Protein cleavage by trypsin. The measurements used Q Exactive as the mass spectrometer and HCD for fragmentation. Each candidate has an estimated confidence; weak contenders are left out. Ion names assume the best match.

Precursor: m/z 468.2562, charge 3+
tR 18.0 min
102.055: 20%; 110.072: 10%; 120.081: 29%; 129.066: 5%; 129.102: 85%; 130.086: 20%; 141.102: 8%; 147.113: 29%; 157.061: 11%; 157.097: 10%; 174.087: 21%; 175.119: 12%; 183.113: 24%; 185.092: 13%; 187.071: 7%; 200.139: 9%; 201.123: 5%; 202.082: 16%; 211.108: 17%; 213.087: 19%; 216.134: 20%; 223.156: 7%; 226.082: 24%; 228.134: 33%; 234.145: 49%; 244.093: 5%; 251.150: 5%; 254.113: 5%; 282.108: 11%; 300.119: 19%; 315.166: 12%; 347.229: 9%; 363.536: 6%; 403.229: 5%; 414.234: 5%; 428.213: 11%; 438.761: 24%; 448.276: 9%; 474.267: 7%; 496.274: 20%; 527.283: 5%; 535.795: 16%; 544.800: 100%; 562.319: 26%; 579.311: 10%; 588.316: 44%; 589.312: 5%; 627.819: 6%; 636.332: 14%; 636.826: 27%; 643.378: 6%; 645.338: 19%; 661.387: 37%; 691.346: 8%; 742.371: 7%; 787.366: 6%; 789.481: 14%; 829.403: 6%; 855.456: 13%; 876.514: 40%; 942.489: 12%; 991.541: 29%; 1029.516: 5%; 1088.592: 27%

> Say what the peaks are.
147.113 y1 | 234.145 y2 | 347.229 y3 | 448.276 y4 | 562.319 y5 | 661.387 y6 | 789.481 y7 | 876.514 y8 | 438.761 y8++ | 991.541 y9 | 496.274 y9++ | 1088.592 y10 | 544.800 y10++ | 363.536 y10+++ | 588.316 y11++ | 645.338 y12++ | 228.134 b2 | 315.166 b3 | 742.371 b7 | 129.102 y1-H2O | 130.086 y1-NH3 | 216.134 y2-H2O | 643.378 y6-H2O | 535.795 y10-H2O++ | 579.311 y11-H2O++ | 636.332 y12-H2O++ | 636.826 y12-NH3++ | 211.108 b2-NH3 | 200.139 a2 | 157.097 internal SP-CO | 174.087 internal NS-CO | 183.113 internal LS-H2O | 185.092 internal SP | 201.123 internal LS | 202.082 internal NS | 213.087 internal PN[+0.9840] | 282.108 internal SPN[+0.9840]-H2O | 300.119 internal SPN[+0.9840] | 428.213 internal PN[+0.9840]SK | 527.283 internal PN[+0.9840]SKV

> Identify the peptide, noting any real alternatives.
* INSPN[+0.9840]SKVNTLSK [99%]